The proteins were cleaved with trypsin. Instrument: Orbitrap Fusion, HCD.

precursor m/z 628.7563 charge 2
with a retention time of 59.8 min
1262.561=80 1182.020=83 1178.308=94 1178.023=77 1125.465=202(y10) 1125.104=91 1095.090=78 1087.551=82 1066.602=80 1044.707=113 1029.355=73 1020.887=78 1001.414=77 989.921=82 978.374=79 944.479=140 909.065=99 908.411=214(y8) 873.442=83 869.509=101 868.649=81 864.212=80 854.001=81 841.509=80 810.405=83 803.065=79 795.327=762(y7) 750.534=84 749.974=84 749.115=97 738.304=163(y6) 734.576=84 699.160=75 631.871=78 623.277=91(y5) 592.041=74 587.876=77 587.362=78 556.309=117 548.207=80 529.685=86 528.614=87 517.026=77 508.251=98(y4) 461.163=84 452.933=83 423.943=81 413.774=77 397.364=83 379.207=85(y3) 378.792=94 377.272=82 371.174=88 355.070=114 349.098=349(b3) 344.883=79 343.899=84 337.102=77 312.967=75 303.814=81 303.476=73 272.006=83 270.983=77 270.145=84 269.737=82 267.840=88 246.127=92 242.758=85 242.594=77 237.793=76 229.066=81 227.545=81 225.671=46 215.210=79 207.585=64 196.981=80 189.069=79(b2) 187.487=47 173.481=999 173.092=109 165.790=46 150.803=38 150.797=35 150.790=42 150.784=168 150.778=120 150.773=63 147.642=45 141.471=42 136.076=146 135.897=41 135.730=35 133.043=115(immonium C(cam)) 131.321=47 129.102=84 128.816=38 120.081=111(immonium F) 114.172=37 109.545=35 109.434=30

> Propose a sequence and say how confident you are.
MGC(cam)IGDDEFGR
Assignment confidence: high

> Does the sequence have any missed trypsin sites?
Count: 0.

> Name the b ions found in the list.
b2 and b3.

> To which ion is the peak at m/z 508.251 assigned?
It is y4 at m/z 508.251: the last 4 residues (EFGR), charge 1+.